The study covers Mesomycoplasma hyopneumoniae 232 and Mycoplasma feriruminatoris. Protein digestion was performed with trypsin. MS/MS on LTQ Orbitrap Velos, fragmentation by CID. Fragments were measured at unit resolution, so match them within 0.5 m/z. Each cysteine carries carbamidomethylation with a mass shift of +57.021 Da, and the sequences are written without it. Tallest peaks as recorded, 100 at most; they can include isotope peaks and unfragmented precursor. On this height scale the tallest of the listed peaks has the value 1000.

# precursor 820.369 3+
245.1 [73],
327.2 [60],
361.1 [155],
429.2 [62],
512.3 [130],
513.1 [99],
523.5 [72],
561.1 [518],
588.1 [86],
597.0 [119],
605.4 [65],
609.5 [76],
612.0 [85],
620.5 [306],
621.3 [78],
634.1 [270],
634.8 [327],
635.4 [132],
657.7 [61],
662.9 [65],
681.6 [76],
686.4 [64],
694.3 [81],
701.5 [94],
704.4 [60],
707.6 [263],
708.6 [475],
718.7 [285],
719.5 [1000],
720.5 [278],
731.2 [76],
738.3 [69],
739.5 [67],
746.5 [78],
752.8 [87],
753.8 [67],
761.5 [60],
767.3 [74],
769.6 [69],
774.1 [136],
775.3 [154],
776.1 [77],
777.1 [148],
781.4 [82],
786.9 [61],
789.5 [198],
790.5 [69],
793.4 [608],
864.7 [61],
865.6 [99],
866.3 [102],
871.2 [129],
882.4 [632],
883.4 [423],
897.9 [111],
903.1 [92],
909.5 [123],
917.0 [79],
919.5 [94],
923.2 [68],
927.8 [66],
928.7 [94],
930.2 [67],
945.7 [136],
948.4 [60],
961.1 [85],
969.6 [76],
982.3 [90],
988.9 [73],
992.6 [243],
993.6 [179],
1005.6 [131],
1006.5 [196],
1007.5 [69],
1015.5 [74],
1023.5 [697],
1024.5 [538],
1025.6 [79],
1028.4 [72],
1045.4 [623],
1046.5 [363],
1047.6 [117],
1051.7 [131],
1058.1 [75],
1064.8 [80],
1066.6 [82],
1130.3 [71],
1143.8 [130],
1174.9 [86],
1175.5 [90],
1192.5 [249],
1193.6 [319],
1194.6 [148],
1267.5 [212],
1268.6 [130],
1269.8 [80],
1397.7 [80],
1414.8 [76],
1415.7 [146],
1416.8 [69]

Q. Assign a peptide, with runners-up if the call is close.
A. TPITFADYNPFFYYNEDWR
Estimated confidence: confident

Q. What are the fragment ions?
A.
m/z 361.1: y2
m/z 605.4: y4
m/z 882.4: y6
m/z 1045.4: y7
m/z 1192.5: y8
m/z 597.0: y8(2+)
m/z 909.5: b8
m/z 1023.5: b9
m/z 512.3: b9(2+)
m/z 561.1: b10(2+)
m/z 1267.5: b11
m/z 634.8: b11(2+)
m/z 1414.8: b12
m/z 789.5: b13(2+)
m/z 871.2: b14(2+)
m/z 992.6: b16(2+)
m/z 1028.4: y7-NH3
m/z 1175.5: y8-NH3
m/z 1397.7: b12-NH3
m/z 883.4: y6 13C
m/z 1024.5: b9 13C
m/z 1046.5: y7 13C
m/z 1268.6: b11 13C

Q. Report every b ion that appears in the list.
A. b8, b9, b10, b11, b12, b13, b14 and b16.

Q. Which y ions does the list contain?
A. y2, y4, y6, y7 and y8.

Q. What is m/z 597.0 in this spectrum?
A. The peak at m/z 597.0 belongs to y8(2+), i.e. the last 8 residues (FYYNEDWR), charge 2+.

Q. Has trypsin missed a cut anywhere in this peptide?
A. None.